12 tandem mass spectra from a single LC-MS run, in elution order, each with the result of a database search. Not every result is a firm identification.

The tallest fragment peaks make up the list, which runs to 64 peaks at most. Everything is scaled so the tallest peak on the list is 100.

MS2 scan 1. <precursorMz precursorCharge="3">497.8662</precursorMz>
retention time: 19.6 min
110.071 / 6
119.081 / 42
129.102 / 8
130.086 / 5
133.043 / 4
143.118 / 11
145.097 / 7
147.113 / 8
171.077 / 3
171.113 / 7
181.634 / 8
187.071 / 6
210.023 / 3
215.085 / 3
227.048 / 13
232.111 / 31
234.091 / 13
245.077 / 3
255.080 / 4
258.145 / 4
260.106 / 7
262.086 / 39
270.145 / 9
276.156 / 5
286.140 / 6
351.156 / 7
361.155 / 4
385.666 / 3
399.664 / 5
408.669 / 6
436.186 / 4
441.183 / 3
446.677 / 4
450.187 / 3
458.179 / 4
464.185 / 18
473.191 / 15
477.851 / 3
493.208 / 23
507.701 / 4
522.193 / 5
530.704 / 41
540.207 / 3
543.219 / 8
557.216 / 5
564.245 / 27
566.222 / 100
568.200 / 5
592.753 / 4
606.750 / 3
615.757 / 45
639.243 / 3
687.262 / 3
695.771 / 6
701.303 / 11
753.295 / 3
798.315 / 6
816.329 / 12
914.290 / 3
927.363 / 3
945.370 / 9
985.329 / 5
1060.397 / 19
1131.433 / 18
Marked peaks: 147.113 y1 +K, 276.156 y2 +E, 436.186 y3 +C[Carbamidomethyl], 493.208 y4 +G, 564.245 y5 +A, 701.303 y6 +H, 351.156 y6++, 816.329 y7 +S[Formyl], 408.669 y7++, 945.370 y8 +E, 473.191 y8++, 1060.397 y9 +D, 530.704 y9++, 1131.433 y10 +A, 566.222 y10++, 615.757 y11++ +V, 695.771 y12++ +C[Carbamidomethyl], 262.086 b2 +TC[Carbamidomethyl], 361.155 b3 +V, 129.102 y1-H2O, 130.086 y1-NH3, 258.145 y2-H2O, 798.315 y7-H2O, 399.664 y7-H2O++, 927.363 y8-H2O, 464.185 y8-H2O++, 522.193 y9-NH3++, 557.216 y10-H2O++, 606.750 y11-H2O++, 687.262 y12-NH3++, 234.091 a2, 143.118 internal VA-CO, 171.113 internal VA, 187.071 internal AD, 232.111 internal C[Carbamidomethyl]V-CO, 245.077 internal DE, 260.106 internal C[Carbamidomethyl]V, 286.140 internal VAD, 110.071 Imm-H, 133.043 Imm-C(cam)
Hits: {"TC[Carbamidomethyl]VADES[Formyl]HAGC[Carbamidomethyl]EK": 0.90}
Precursor error: +0.1 ppm
Intensity explained: 79%

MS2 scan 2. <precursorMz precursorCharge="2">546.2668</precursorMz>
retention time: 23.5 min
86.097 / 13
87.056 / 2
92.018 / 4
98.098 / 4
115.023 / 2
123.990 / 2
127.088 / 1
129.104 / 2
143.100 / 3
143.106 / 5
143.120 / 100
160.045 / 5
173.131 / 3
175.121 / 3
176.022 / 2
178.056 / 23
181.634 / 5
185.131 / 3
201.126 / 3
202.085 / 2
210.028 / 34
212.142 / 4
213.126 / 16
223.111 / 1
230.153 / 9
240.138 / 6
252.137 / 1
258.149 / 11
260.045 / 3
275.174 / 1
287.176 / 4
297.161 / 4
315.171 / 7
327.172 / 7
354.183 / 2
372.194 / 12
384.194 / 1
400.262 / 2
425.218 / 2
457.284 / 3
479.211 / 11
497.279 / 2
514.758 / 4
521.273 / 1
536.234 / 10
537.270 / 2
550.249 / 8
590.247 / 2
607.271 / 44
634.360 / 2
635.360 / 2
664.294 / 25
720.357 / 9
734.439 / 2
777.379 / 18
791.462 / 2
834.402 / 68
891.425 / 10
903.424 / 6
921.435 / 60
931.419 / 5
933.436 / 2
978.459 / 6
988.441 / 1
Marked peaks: 175.121 y1 +R, 479.211 y4 +GSC[Carbamidomethyl], 550.249 y5 +A, 607.271 y6 +G, 720.357 y7 +L, 777.379 y8 +G, 834.402 y9 +G, 921.435 y10 +S, 258.149 b2 +[Carbamidomethyl]-LS, 315.171 b3 +G, 372.194 b4 +G, 590.247 y6-NH3, 903.424 y10-H2O, 240.138 b2-H2O, 297.161 b3-H2O, 354.183 b4-H2O, 143.120 a1, 230.153 a2, 287.176 a3, 537.270 p-H2O++, 202.085 internal SGG, 86.097 Imm-L/I
Hits: {"[Carbamidomethyl]-LSGGLGAGSC[Carbamidomethyl]R": 0.70}

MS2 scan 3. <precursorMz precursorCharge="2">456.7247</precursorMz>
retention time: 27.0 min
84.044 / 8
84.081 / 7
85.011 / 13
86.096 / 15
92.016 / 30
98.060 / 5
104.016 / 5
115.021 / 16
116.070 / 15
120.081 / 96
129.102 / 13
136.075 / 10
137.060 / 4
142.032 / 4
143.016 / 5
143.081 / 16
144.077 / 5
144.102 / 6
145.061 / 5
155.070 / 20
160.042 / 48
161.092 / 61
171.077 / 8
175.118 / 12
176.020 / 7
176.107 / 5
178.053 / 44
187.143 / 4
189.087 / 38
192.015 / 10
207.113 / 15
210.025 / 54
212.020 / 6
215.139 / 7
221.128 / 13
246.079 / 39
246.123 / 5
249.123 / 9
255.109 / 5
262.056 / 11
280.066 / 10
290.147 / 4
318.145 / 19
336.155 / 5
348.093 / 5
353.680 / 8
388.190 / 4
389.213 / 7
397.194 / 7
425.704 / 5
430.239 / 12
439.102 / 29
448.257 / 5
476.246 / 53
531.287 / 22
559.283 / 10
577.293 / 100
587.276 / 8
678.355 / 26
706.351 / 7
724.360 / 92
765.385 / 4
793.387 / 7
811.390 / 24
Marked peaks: 175.118 y1 +R, 290.147 y2 +S[Formyl], 389.213 y3 +V, 476.246 y4 +S, 577.293 y5 +T, 724.360 y6 +F, 811.390 y7 +S, 189.087 b2 +TS, 336.155 b3 +F, 559.283 y5-H2O, 706.351 y6-H2O, 353.680 y6-H2O++, 793.387 y7-H2O, 397.194 y7-H2O++, 171.077 b2-H2O, 318.145 b3-H2O, 161.092 a2, 221.128 internal FT-CO, 249.123 internal FT, 120.081 Imm-F
Hits: {"TSFTSVS[Formyl]R": 0.90}
Precursor error: -0.0 ppm
Intensity explained: 50%

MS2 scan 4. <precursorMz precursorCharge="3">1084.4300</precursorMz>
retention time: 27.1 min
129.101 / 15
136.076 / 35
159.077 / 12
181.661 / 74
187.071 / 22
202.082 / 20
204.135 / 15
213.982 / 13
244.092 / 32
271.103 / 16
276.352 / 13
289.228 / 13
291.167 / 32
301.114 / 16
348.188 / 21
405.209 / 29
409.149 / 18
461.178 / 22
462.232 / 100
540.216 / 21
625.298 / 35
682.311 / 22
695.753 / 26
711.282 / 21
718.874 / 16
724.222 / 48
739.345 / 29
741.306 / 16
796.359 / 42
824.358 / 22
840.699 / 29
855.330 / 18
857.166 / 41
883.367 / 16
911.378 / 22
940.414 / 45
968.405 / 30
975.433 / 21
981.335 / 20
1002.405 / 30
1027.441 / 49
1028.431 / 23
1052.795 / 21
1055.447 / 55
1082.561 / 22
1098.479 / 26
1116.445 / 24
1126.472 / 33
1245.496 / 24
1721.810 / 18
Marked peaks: 204.135 y2 +GK, 291.167 y3 +S, 348.188 y4 +G, 405.209 y5 +G, 462.232 y6 +G, 625.298 y7 +Y, 682.311 y8 +G, 739.345 y9 +G, 796.359 y10 +G, 911.378 y11 +S[Formyl], 968.405 y12 +G, 1055.447 y13 +S, 1126.472 y14 +A, 202.082 b3 +GGS, 540.216 b7, 711.282 b10 +GGG, 855.330 b12 +SG, 1002.405 b13 +F, 1116.445 b15 +GG, 1245.496 b16 +E, 129.101 y1-H2O, 159.077 internal AS, 187.071 internal GE, 244.092 internal GGE, 301.114 internal GGGE, 136.076 Imm-Y
Hits: {"GGSGGSHGGGSGFGGESGGSYGGGEEASGS[Formyl]GGGYGGGSGK": 0.35, "GGSGGSHGGGSGFGGESGGS[Formyl]YGGGEEASGSGGGYGGGSGK": 0.20, "GGSGGSHGGGSGFGGES[Formyl]GGSYGGGEEASGSGGGYGGGSGK": 0.20, "GGSGGSHGGGSGFGGESGGSYGGGEEAS[Formyl]GSGGGYGGGSGK": 0.10}
The fragments leave the site open.

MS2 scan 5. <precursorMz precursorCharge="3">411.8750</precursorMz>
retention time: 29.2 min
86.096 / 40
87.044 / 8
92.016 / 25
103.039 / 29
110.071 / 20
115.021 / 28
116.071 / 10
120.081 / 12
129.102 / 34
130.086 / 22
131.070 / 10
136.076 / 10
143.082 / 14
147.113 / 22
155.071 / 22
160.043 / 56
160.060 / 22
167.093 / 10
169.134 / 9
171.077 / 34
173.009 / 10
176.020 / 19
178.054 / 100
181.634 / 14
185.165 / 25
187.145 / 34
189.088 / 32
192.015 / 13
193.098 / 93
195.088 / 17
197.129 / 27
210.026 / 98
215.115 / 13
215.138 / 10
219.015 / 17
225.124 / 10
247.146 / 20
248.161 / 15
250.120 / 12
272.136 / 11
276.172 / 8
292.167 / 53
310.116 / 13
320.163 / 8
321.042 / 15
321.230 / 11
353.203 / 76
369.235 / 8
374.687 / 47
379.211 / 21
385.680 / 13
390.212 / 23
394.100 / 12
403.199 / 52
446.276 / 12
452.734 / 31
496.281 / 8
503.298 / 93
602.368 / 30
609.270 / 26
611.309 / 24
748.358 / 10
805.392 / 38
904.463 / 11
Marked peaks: none
Hits: unidentified

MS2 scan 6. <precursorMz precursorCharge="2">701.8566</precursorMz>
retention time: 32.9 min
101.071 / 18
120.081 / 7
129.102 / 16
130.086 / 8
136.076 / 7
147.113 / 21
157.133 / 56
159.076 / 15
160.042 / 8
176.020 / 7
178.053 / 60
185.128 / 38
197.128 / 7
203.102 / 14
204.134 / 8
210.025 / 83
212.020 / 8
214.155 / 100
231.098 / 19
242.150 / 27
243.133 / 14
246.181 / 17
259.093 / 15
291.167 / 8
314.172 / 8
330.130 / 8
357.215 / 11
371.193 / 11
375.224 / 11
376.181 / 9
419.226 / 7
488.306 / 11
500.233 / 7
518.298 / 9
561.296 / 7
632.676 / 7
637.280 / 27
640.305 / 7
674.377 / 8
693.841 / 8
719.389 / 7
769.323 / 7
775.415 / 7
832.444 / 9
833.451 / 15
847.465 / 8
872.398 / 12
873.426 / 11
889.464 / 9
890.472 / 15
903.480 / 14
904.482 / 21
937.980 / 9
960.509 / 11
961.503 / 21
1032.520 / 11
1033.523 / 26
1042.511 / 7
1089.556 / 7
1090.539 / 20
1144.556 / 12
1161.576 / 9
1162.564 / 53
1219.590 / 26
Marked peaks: 147.113 y1 +K, 246.181 y2 +V, 375.224 y3 +E, 488.306 y4 +L, 832.444 y7 +NTE, 903.480 y8 +A, 1032.520 y9 +E, 242.150 b2 +[Carbamidomethyl]-AL, 371.193 b3 +E, 500.233 b4 +E, 129.102 y1-H2O, 130.086 y1-NH3, 357.215 y3-H2O, 101.071 a1, 214.155 a2, 330.130 internal EEA
Hits: {"[Carbamidomethyl]-ALEEANTELEVK": 0.60, "ALE[Carbamidomethyl]EANTELEVK": 0.10}
The fragments leave the site open.

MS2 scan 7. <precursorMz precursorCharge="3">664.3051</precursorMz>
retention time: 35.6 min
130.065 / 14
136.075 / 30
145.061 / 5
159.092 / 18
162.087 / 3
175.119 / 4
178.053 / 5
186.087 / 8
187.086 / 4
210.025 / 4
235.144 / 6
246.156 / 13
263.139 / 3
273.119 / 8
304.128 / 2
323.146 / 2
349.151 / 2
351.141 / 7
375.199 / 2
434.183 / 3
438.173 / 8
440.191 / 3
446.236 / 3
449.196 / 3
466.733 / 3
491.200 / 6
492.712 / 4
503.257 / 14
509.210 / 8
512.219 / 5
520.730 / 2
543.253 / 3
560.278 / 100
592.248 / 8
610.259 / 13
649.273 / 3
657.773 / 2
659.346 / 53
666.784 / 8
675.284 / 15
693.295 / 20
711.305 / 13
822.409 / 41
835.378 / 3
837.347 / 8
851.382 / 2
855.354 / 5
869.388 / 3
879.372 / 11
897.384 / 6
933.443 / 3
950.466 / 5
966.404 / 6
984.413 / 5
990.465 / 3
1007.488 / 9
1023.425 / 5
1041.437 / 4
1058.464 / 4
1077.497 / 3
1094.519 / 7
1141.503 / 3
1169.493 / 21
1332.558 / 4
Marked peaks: 175.119 y1 +R, 246.156 y2 +A, 375.199 y3 +E, 446.236 y4 +A, 503.257 y5 +G, 560.278 y6 +G, 659.346 y7 +V, 822.409 y8 +Y, 950.466 y9 +Q, 1007.488 y10 +G, 1094.519 y11 +S, 186.087 b2 +NA, 323.146 b3 +H, 438.173 b4 +S[Formyl], 509.210 b5 +A, 610.259 b6 +T, 711.305 b7 +T, 897.384 b8 +W, 449.196 b8++, 984.413 b9 +S, 492.712 b9++, 1041.437 b10 +G, 1169.493 b11 +Q, 1332.558 b12 +Y, 666.784 b12++, 543.253 y6-NH3, 933.443 y9-NH3, 466.733 y9-H2O++, 990.465 y10-NH3, 1077.497 y11-NH3, 491.200 b5-H2O, 592.248 b6-H2O, 693.295 b7-H2O, 879.372 b8-H2O, 440.191 b8-H2O++, 966.404 b9-H2O, 1023.425 b10-H2O, 512.219 b10-H2O++, 657.773 b12-H2O++, 869.388 a8, 1141.503 a11, 145.061 internal SG, 235.144 internal YV-CO, 263.139 internal YV, 273.119 internal SGQ, 349.151 internal GQY, 136.075 Imm-Y, 159.092 Imm-W
Hits: {"NAHS[Formyl]ATTWSGQYVGGAEAR": 0.45, "[Formyl]-NAHSATTWSGQYVGGAEAR": 0.40}
The fragments leave the site open.

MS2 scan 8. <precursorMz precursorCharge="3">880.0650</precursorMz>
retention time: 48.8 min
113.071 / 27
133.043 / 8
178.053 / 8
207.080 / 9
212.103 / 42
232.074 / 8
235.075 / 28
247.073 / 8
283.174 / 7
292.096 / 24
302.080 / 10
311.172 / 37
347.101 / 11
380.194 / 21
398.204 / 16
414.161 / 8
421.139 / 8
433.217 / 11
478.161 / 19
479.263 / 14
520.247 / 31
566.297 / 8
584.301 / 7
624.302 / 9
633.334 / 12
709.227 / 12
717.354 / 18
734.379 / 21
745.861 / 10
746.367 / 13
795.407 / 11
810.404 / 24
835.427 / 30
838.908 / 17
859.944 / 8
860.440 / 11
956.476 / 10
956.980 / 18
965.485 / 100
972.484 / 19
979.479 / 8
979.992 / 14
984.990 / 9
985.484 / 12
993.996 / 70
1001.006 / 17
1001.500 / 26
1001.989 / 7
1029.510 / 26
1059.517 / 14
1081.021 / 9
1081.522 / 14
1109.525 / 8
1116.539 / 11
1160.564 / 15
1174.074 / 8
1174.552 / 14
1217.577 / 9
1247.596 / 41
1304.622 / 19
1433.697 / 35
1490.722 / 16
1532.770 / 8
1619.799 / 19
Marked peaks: 433.217 y5, 520.247 y6 +S, 633.334 y7 +I, 734.379 y8 +T, 835.427 y9 +T, 972.484 y10 +H, 1059.517 y11 +S, 1160.564 y12 +T, 1247.596 y13 +S, 624.302 y13++, 1433.697 y15 +SV, 717.354 y15++, 1532.770 y16 +V, 1619.799 y17 +S, 810.404 y17++, 859.944 y18++ +V, 965.485 y20++ +PN, 1001.006 y21++ +A, 1081.021 y22++ +C[Carbamidomethyl], 235.075 b2 +M[Oxidation]S, 292.096 b3 +G, 478.161 b4 +E[Carbamidomethyl], 709.227 b6 +C[Carbamidomethyl]A, 956.476 y20-H2O++, 956.980 y20-NH3++, 414.161 b4-CH4SO, 207.080 a2, 212.103 internal PN, 232.074 internal C[Carbamidomethyl]A, 311.172 internal PNV, 347.101 internal E[Carbamidomethyl]C[Carbamidomethyl], 398.204 internal PNVS, 584.301 internal PNVSVS, 133.043 Imm-C(cam), 860.440 y18++ isotope, 1001.500 y21++ isotope, 1081.522 y22++ isotope
Hits: {"M[Oxidation]SGE[Carbamidomethyl]C[Carbamidomethyl]APNVSVSVSTSHTTISGGGSR": 0.55, "[Carbamidomethyl]-M[Oxidation]SGEC[Carbamidomethyl]APNVSVSVSTSHTTISGGGSR": 0.15}
The fragments leave the site open.

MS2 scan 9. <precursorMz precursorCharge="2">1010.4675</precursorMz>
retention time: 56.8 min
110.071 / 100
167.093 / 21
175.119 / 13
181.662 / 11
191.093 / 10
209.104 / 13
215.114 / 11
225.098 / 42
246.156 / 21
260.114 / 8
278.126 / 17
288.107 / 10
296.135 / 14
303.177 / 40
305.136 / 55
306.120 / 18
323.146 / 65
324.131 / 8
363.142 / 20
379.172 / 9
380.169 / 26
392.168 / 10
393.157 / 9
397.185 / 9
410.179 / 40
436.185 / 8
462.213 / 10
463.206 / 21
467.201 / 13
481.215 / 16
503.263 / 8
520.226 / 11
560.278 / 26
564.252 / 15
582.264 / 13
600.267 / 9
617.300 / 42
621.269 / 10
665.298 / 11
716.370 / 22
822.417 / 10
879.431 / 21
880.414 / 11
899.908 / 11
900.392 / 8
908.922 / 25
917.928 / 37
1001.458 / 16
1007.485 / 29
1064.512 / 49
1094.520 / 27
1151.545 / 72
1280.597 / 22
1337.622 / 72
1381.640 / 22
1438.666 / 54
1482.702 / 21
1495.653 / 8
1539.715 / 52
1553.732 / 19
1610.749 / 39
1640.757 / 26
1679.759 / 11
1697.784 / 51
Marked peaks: 175.119 y1 +R, 246.156 y2 +A, 560.278 y5 +GAE[Carbamidomethyl], 617.300 y6 +G, 716.370 y7 +V, 879.431 y8 +Y, 1007.485 y9 +Q, 1064.512 y10 +G, 1151.545 y11 +S, 1337.622 y12 +W, 1438.666 y13 +T, 1539.715 y14 +T, 1610.749 y15 +A, 1697.784 y16 +S, 917.928 y17++ +H, 323.146 b3 +NAH, 410.179 b4 +S, 481.215 b5 +A, 582.264 b6 +T, 908.922 y17-H2O++, 305.136 b3-H2O, 306.120 b3-NH3, 392.168 b4-H2O, 463.206 b5-H2O, 564.252 b6-H2O, 665.298 b7-H2O, 1001.458 p-H2O++, 209.104 internal AH, 225.098 internal HS, 278.126 internal AHS-H2O, 296.135 internal AHS, 397.185 internal HSAT, 436.185 internal SGQY, 110.071 Imm-H
Hits: {"NAHSATTWSGQYVGGAE[Carbamidomethyl]AR": 0.70}

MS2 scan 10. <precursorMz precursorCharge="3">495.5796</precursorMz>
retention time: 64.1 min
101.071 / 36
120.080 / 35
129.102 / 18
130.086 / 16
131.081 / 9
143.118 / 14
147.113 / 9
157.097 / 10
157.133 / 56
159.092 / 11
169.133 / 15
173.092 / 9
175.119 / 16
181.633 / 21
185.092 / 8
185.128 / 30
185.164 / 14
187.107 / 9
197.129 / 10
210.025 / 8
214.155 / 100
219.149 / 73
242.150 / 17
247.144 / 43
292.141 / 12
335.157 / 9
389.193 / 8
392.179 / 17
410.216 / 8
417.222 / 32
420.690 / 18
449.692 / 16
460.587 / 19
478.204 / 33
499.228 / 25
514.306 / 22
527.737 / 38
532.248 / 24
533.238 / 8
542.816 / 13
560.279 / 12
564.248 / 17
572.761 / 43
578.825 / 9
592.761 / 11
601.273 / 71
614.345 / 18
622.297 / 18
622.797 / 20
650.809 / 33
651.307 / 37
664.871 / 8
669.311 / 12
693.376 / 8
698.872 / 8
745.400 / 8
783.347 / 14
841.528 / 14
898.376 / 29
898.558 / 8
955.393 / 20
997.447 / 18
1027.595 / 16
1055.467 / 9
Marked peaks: 175.119 y1 +R, 417.222 y3 +NQ, 532.248 y4 +D, 669.311 y5 +H, 335.157 y5++, 783.347 y6 +N, 392.179 y6++, 898.376 y7 +D, 449.692 y7++, 997.447 y8 +V, 499.228 y8++, 572.761 y9++ +F, 622.297 y10++ +V, 242.150 b2 +[Carbamidomethyl]-AL, 564.248 y9-NH3++, 101.071 a1, 214.155 a2, 120.080 Imm-F, 622.797 y10++ isotope
Hits: {"[Carbamidomethyl]-ALVFVDNHDNQR": 0.60, "ALVFVD[Carbamidomethyl]NHDNQR": 0.05}
The fragments leave the site open.

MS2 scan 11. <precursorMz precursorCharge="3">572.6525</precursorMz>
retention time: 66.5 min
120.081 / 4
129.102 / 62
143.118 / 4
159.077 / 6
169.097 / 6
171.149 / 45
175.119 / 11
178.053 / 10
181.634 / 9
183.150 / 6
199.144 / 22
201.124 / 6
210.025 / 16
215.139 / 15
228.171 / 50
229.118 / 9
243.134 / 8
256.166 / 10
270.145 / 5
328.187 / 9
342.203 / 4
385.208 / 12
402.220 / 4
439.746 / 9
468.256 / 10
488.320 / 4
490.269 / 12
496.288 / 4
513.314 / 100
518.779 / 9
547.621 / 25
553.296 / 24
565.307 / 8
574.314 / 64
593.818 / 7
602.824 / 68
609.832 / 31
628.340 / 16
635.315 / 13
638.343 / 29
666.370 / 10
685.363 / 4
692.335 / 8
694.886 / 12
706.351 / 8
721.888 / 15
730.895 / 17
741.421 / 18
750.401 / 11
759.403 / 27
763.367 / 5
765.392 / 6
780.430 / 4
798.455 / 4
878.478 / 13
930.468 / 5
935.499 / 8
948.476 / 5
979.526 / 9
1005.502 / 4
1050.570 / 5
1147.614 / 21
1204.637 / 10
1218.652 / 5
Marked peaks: 175.119 y1 +R, 513.314 y4 +PQL, 628.340 y5 +D, 741.421 y6 +L, 878.478 y7 +H, 439.746 y7++, 979.526 y8 +T, 490.269 y8++, 1050.570 y9 +A, 1147.614 y10 +P, 574.314 y10++, 1218.652 y11 +A, 609.832 y11++, 730.895 y13++ +EI, 780.430 y14++ +V, 256.166 b2 +[Carbamidomethyl]-VV, 385.208 b3 +E, 496.288 y4-NH3, 565.307 y10-H2O++, 721.888 y13-H2O++, 129.102 a1, 228.171 a2, 169.097 internal AP, 201.124 internal VE-CO, 215.139 internal EI-CO, 229.118 internal VE, 243.134 internal EI, 270.145 internal PAT, 342.203 internal VEI, 635.315 internal PATHLD
Hits: {"[Carbamidomethyl]-VVEIAPATHLDPQLR": 0.55, "VVE[Carbamidomethyl]IAPATHLDPQLR": 0.15}
The fragments leave the site open.

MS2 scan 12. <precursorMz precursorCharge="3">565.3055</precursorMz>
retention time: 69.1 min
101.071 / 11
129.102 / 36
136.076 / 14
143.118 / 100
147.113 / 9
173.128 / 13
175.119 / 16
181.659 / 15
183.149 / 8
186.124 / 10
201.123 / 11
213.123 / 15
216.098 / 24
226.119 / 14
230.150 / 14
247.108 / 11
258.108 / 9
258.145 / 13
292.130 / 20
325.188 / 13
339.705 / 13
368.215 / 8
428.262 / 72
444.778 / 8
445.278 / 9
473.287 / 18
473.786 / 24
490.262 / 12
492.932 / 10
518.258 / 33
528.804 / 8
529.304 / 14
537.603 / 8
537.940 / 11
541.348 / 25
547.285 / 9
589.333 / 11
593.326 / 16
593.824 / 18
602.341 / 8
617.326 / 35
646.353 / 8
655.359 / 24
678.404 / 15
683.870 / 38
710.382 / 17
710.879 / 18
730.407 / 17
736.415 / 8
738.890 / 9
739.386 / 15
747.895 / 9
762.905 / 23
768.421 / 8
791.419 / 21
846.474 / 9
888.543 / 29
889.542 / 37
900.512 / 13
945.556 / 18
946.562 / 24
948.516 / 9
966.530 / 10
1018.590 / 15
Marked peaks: 175.119 y1 +R, 428.262 y4 +PGV, 541.348 y5 +L, 678.404 y6 +H, 339.705 y6++, 888.543 y8 +PI, 444.778 y8++, 258.145 b2 +[Carbamidomethyl]-LS, 143.118 a1, 230.150 a2, 101.071 Imm-Q, 136.076 Imm-Y
Hits: {"[Carbamidomethyl]-LSQYQEPIHLPGVR": 0.20, "LSQYQE[Carbamidomethyl]PIHLPGVR": 0.15}
The fragments leave the site open.

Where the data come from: Species sampled: Mus musculus. Sample details: material: keratinocytes; genotype: Cre-inducible TurboID-MAP3K1 transgenic. The protein sample was treated with trypsin for digestion. The fragmentation method was HCD, and the measurements were made on Orbitrap Eclipse.